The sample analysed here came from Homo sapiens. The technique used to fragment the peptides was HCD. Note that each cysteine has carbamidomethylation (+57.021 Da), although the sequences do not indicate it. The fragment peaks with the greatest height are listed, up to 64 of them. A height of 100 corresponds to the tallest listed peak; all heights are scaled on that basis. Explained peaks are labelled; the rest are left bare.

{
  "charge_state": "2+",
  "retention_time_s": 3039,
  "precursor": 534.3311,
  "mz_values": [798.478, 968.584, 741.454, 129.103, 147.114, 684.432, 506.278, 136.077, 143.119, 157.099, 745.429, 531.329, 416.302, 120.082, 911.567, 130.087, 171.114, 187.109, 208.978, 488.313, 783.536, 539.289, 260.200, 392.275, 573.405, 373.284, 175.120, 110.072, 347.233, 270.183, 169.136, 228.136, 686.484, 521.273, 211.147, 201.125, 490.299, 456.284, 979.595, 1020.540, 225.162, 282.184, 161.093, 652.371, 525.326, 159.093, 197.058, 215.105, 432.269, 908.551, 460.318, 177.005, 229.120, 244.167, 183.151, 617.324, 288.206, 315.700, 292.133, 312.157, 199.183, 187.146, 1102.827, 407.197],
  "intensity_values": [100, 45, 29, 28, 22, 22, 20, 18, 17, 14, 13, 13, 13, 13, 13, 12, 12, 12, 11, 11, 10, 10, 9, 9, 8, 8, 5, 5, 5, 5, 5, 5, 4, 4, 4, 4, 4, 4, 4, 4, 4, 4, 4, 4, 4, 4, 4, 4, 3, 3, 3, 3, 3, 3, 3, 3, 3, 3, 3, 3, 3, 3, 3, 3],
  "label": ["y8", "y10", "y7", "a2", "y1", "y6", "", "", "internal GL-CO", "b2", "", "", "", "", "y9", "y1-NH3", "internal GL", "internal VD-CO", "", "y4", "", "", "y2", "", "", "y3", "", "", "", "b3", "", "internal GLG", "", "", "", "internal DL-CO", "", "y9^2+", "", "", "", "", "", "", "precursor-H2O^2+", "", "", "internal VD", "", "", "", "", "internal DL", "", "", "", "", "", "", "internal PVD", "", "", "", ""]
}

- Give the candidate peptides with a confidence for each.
  VGLGGPVDLIK
Probability: 99%
Lower-ranked matches: none close

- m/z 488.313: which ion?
  The peak at m/z 488.313 is the ion y4, which here means the last 4 residues (DLIK), charge 1+.